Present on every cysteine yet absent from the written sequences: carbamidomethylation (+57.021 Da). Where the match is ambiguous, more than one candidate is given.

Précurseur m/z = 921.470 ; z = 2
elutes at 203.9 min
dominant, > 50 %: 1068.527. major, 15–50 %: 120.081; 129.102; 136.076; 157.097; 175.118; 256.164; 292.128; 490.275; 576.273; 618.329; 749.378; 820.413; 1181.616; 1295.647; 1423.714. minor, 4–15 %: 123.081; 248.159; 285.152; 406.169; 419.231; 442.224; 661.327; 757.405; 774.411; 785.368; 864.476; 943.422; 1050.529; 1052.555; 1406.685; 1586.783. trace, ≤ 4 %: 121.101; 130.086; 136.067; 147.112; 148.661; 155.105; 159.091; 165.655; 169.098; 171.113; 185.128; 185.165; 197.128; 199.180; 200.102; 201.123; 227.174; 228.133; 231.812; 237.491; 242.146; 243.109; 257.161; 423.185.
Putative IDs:
#1 [Carbamyl]-LVYQNIFTAMQAMIR (confidence 0.99)
Calculated mass: 1840.9328 Da
Intensity explained: 75%
Bond coverage: 11 of 14
Precursor neutral mass: 1840.925 Da
What each peak is:
120.081	imm(F)
129.102	a1
136.076	imm(Y)
157.097	b1
175.118	y1
200.102	internal-QA
228.133	internal-NI
243.109	internal-QN
256.164	b2
292.128	internal-YQ
406.169	internal-YQN
419.231	b3
490.275	y4
618.329	y5
661.327	b5
749.378	y6
774.411	b6
820.413	y7
1050.529	y9-H2O
1068.527	y9
1181.616	y10
1295.647	y11
1406.685	b12-NH3
1586.783	y13

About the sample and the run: The specimen is from Homo sapiens. Conditions of this sample: run type: fraction series; strain: HEK293; material: cells; dose: 1 mg peptide; fraction: 04. Proteins were proteolysed with trypsin. MS2 fragmentation method: HCD.